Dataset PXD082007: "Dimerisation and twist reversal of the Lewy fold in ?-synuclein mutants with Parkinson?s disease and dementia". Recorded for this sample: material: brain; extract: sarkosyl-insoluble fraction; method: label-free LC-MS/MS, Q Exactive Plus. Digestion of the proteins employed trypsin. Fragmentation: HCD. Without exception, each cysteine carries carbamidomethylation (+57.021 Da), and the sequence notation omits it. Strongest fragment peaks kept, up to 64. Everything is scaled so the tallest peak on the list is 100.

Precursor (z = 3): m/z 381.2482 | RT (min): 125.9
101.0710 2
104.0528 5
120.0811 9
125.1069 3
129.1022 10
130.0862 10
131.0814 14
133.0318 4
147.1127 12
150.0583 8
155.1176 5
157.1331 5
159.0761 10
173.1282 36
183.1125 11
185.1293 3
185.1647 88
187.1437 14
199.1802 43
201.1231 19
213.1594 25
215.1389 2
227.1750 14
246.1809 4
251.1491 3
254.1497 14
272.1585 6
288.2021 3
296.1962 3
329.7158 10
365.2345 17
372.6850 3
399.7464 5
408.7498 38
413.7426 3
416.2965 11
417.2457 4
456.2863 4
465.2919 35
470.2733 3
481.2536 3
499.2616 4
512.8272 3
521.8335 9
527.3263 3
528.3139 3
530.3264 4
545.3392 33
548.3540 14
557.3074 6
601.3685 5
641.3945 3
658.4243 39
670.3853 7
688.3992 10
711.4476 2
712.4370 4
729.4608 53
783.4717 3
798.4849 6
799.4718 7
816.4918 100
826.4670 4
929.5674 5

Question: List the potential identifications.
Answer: {"VLLSALERLK": "99%"}

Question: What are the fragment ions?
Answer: 147.1127 y1, 416.2965 y3, 545.3392 y4, 658.4243 y5, 329.7158 y5++, 729.4608 y6, 365.2345 y6++, 816.4918 y7, 408.7498 y7++, 929.5674 y8, 465.2919 y8++, 521.8335 y9++, 213.1594 b2, 129.1022 y1-H2O, 130.0862 y1-NH3, 527.3263 y4-H2O, 528.3139 y4-NH3, 641.3945 y5-NH3, 711.4476 y6-H2O, 712.4370 y6-NH3, 798.4849 y7-H2O, 799.4718 y7-NH3, 399.7464 y7-H2O++, 456.2863 y8-H2O++, 512.8272 y9-H2O++, 185.1647 a2, 131.0814 internal SA-CO, 157.1331 internal AL-CO, 159.0761 internal SA, 173.1282 internal LS-CO, 183.1125 internal LS-H2O, 185.1293 internal AL, 199.1802 internal LL-CO, 201.1231 internal LS, 227.1750 internal LL, 254.1497 internal LSA-H2O, 272.1585 internal LSA, 470.2733 internal ALER

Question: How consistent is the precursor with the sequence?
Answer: From the calculated m/z, 381.2483, an error of -0.2 ppm follows.

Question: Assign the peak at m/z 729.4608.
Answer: It is y6 at m/z 729.4608: the last 6 residues (ALERLK), charge 1+.

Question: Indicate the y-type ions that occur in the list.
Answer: y1, y3, y4, y5, y6, y7, y8 and y9.

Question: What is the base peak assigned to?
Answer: m/z 816.4918 represents y7, namely the last 7 residues (SALERLK), charge 1+.